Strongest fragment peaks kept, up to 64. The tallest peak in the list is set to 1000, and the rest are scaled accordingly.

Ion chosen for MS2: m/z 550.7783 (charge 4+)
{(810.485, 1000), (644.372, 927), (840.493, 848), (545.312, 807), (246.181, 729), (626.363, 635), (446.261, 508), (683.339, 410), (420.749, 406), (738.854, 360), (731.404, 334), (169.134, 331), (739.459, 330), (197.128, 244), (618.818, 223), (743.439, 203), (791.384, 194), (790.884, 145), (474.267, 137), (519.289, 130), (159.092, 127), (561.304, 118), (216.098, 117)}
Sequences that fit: {"FKATATSQEDFDKWVAEVK": 0.90}
Explained intensity: 35% | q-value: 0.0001 | Precursor neutral mass: 2199.084 Da | Residues whose order the peaks leave open: F1-A5, S7-Q8, F11-K13, W14-V15, A16-E17, V18-K19
Assignments: 159.09 [imm. W], 246.18 [y2], 446.26 [y4], 519.29 [b5], 561.30 [y9²⁺], 618.82 [y10²⁺], 683.34 [y11²⁺], 731.40 [y6], 738.85 [y12-NH3²⁺], 790.88 [y13²⁺], 791.38 [y13²⁺ M+1]

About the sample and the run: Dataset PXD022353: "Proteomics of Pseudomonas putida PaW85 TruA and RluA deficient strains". Sample species: Pseudomonas putida KT2440. Sample details: strain: PaW85 (KT2440 isogenic); material: whole cells; genotype: truA deletion; medium: M9 glucose + casamino acids; time: mid-log phase. The enzyme used for digestion was trypsin. Instrument | LTQ Orbitrap XL.